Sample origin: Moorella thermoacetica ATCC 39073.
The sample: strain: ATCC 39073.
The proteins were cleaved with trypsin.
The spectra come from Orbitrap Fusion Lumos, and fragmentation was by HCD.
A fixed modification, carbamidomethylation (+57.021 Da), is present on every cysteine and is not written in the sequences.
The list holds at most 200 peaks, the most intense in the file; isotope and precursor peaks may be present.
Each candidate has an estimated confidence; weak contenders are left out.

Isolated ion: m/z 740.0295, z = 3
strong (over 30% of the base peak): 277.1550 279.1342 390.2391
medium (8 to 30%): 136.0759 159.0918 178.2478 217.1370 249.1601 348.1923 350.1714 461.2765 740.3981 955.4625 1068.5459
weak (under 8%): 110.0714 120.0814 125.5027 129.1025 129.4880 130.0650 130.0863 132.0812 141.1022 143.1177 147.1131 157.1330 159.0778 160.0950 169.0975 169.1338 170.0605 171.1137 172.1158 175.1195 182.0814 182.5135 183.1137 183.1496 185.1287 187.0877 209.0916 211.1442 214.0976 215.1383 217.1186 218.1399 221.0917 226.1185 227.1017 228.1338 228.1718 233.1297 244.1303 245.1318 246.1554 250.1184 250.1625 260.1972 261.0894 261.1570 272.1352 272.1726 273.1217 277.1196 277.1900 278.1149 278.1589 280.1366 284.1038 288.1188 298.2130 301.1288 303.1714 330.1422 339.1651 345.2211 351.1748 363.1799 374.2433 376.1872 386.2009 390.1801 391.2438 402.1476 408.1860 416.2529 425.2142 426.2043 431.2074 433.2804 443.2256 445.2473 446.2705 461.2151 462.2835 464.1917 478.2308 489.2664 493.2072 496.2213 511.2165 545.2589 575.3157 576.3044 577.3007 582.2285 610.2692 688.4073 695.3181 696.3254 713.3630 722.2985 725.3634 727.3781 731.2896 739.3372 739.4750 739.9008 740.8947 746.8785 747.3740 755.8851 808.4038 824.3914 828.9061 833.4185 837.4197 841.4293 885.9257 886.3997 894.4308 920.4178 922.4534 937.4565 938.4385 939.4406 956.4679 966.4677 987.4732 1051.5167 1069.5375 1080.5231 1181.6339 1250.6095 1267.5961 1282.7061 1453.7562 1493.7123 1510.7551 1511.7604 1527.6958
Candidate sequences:
1. MIWNYGGNTLINQHSDINK | 99%
Formula: C97H148N28O30S | Monoisotopic mass: 2217.0637 Da | Intensity explained: 25% | Bond coverage: 15 of 18 | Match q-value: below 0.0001 | Observed mass: 2217.067 Da | Stretches of unproven order: M1-I2, G7-T9
Ions assigned:
147.11,y1+
261.16,y2+
374.24,y3+
489.27,y4+
576.30,y5+
713.36,y6+
841.43,y7+
955.46,y8+
478.23,y8++
1068.55,y9+
1181.63,y10+
1453.76,y13+
727.38,y13++
1510.76,y14+
755.89,y14++
837.42,y15++
894.43,y16++
987.47,y17++
245.13,b2+
431.21,b3+
545.26,b4+
129.10,y1-H2O+
130.09,y1-NH3+
244.13,y2-NH3+
824.39,y7-NH3+
937.46,y8-H2O+
938.44,y8-NH3+
1051.52,y9-NH3+
1493.71,y14-NH3+
746.88,y14-H2O++
747.37,y14-NH3++
828.91,y15-NH3++
885.93,y16-NH3++
217.14,a2+
273.12,int. GNT
278.11,int. YGG
330.14,int. GGNT
464.19,int. WNY
110.07,imm H
136.08,imm Y
159.09,imm W
160.10,imm W M+1
218.14,a2+ M+1
939.44,y8-NH3+ M+1
956.47,y8+ M+1
1511.76,y14+ M+1